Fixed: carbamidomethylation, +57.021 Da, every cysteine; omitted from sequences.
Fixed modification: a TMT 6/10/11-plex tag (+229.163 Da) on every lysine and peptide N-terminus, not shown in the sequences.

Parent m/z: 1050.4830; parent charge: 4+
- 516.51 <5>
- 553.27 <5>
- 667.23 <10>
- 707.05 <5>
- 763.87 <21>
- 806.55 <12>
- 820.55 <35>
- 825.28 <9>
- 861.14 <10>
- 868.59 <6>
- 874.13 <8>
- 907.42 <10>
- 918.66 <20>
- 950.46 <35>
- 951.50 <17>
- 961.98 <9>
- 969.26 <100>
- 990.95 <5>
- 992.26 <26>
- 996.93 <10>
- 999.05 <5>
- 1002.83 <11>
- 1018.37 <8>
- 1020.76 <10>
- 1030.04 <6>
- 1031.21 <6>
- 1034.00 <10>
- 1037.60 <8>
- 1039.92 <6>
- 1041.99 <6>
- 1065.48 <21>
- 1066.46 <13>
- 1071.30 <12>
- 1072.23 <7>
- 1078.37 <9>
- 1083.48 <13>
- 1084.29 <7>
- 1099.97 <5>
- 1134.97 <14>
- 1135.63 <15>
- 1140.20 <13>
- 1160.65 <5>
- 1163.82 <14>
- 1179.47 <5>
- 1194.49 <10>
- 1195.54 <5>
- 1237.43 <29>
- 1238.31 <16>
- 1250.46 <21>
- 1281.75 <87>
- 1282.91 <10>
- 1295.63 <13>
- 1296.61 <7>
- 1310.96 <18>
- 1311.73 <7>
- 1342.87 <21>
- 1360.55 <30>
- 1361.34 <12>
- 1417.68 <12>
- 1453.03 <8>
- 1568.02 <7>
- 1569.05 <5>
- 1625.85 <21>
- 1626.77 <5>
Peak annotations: 553.27 y4, 667.23 y5 +N, 950.46 y7 +PW, 1065.48 y8 +D, 1194.49 y9 +E, 1295.63 y10 +T, 1030.04 y18^2+, 516.51 b5^2+, 861.14 b11^2+, 918.66 b12^2+ +D, 992.26 b13^2+ +F, 1020.76 b14^2+ +G, 1071.30 b15^2+ +T, 1134.97 b17^2+ +GA, 1163.82 b18^2+ +G, 1237.43 b19^2+ +F, 1310.96 b20^2+ +F, 1360.55 b21^2+ +V, 1453.03 b23^2+ +NA, 1568.02 b25^2+ +TE, 951.50 y7 13C, 1066.46 y8 13C, 1195.54 y9 13C, 1296.61 y10 13C
Match: GCNIKGEDDSWDFGTGAGFFVNATEDPWNTNYR
Confidence: 0.99
PTMs: only the fixed ones; Theoretical neutral mass: 4197.9169 Da; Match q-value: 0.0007; Protein match: S-formylglutathione hydrolase (Esd, B0BNE5); Taxon: Rattus norvegicus; Precursor neutral mass: 4197.903 Da

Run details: Source species: Rattus norvegicus. Experimental condition: strain: Han Wistar (RjHan:WI); time: 12 weeks on diet; diet: CDAA and CSAA animals mixed in one TMT plex. For digestion, trypsin was used. Instrument and fragmentation method: Orbitrap Fusion Lumos, CID. Expect fragment mass errors of up to 0.5 m/z.